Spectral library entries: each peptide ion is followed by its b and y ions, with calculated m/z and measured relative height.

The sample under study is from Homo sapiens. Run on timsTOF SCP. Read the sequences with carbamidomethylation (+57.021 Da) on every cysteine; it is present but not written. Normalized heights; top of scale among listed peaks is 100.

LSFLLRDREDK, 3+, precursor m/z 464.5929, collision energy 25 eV
639.8437 100.0 = y10++
596.3276 66.1 = y9++
466.2514 55.4 = y7++
623.3329 48.9 = b10++
348.1918 40.8 = b3
522.7935 31.8 = y8++
662.3104 22.7 = y5
547.2834 18.5 = y4

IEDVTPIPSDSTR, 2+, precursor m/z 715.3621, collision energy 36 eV
358.1609 100.0 = b3
457.2293 94.0 = b4
662.3104 88.9 = y6
558.2770 87.1 = b5
872.4472 83.3 = y8
363.1987 66.7 = y3
243.1339 60.2 = b2
1072.5634 43.1 = y10
478.2256 41.7 = y4
655.3297 39.8 = b6
1187.5902 39.4 = y11
973.4949 36.6 = y9
565.2576 29.2 = y5
768.4138 25.0 = b7
775.3945 4.2 = y7

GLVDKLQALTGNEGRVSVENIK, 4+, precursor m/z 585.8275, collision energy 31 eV
701.8679 100.0 = y13++
651.3441 71.7 = y12++
622.8333 68.9 = y11++
857.9578 53.7 = y16++
385.2082 46.9 = b4
758.4099 37.3 = y14++
754.4457 35.0 = b7
938.5670 34.5 = b9
788.4512 23.2 = y7
825.4829 5.6 = b8

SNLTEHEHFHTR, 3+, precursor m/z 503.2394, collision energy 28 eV
653.8180 100.0 = y10++
597.2759 54.4 = y9++
826.3954 46.5 = y6
560.2939 34.2 = y4
276.1666 32.9 = y2
548.2463 25.4 = b9++
682.3155 11.0 = b6
697.3528 3.9 = y5

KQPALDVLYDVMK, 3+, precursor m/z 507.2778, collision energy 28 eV
278.1533 100.0 = y2
653.3617 97.5 = b6
655.3120 80.1 = y5
752.4301 76.4 = b7
982.4914 62.1 = y8
492.2487 57.8 = y4
768.3961 54.6 = y6
433.2607 53.4 = b8++
425.2507 52.8 = b4
384.7017 50.9 = y6++
538.3348 47.8 = b5
865.5142 36.6 = b8
491.7493 34.8 = y8++
867.4645 31.7 = y7
377.2217 29.8 = y3